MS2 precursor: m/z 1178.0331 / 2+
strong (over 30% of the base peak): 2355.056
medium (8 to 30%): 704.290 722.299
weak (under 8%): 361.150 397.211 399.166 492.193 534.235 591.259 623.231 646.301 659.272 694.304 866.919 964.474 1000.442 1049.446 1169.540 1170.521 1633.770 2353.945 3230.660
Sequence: MGTAMMVPTEGGDLDLTC(cam)TNLK - 90%
Molecular formula: C96H163N25O35S4 | Mass error: -4.7 ppm | Matched intensity: 86% | Bond coverage: 6 of 21 | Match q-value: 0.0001 | From protein: Lipocalin-like (LOC113042283, A0A6P6JEW4) | Protein positions: 58-79
Annotation: 361.15 -> b4 | 492.19 -> b5 | 623.23 -> b6 | 694.30 -> a7 | 704.29 -> b7-H2O | 722.30 -> b7 | 866.92 -> y16 2+ | 964.47 -> y8 | 1049.45 -> b10 | 1633.77 -> y15 | 2355.06 -> parent

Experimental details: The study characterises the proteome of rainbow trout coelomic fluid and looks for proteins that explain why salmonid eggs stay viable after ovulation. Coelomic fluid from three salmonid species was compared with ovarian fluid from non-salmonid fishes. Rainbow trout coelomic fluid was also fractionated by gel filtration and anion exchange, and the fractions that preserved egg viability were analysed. Protein digestion was performed with trypsin. Instrument of acquisition: timsTOF Pro.